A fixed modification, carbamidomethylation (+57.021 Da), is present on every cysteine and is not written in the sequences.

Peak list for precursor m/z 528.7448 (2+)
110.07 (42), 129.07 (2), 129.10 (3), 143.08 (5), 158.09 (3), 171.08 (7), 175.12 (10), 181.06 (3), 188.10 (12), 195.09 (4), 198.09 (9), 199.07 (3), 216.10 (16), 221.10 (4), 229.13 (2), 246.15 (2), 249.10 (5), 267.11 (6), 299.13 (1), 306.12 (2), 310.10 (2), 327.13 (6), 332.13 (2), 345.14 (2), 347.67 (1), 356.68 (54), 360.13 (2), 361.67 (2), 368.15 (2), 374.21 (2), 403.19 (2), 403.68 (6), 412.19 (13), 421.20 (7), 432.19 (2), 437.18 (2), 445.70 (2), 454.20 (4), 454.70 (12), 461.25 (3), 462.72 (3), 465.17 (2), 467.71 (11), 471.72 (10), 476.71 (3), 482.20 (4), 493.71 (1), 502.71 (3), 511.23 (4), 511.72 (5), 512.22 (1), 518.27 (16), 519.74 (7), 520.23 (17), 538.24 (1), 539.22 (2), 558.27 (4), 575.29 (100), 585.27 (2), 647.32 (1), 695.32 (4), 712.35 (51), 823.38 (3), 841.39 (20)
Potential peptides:
- NTEHGGSQAR (confident)
PTMs: none
Cleavages seen: 9 of 9
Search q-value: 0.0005
Protein: Protein transport protein Sec23B (Sec23b, Q9D662)
Position in protein: 709-718
Organism: Mus musculus
Neutral mass: 1055.475 Da
Residues whose order the peaks leave open: none
Fragment assignments:
110.07 42 imm. H
129.07 2 ?
129.10 3 ?
143.08 5 ?
158.09 3 y1-17
171.08 7 ?
175.12 10 y1
181.06 3 ?
188.10 12 a2
195.09 4 HG internal
198.09 9 b2-18
199.07 3 b2-17
216.10 16 b2
221.10 4 ?
229.13 2 y2-17
246.15 2 y2
249.10 5 EH-18 internal
267.11 6 EH internal
299.13 1 ?
306.12 2 ?
310.10 2 ?
327.13 6 b3-18
332.13 2 ?
345.14 2 b3
347.67 1 y7-18^2+
356.68 54 y7^2+
360.13 2 ?
361.67 2 ?
368.15 2 TEH internal
374.21 2 y3
403.19 2 ?
403.68 6 ?
412.19 13 y8-18^2+
421.20 7 y8^2+
432.19 2 ?
437.18 2 ?
445.70 2 ?
454.20 4 a4
454.70 12 ?
461.25 3 y4
462.72 3 y9-18^2+
465.17 2 b4-17
467.71 11 ?
471.72 10 y9^2+
476.71 3 ?
482.20 4 b4
493.71 1 ?
502.71 3 ?
511.23 4 a5
511.72 5 ?
512.22 1 ?
518.27 16 y5
519.74 7 precursor-18^2+
520.23 17 precursor-17^2+
538.24 1 ?
539.22 2 b5
558.27 4 y6-17
575.29 100 y6
585.27 2 ?
647.32 1 ?
695.32 4 y7-17
712.35 51 y7
823.38 3 y8-18
841.39 20 y8

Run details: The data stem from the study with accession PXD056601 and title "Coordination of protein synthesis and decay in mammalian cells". Organism: Mus musculus. Digestion was done with trypsin. Mass spectrometer: Orbitrap Exploris 480. Fragmentation method: HCD.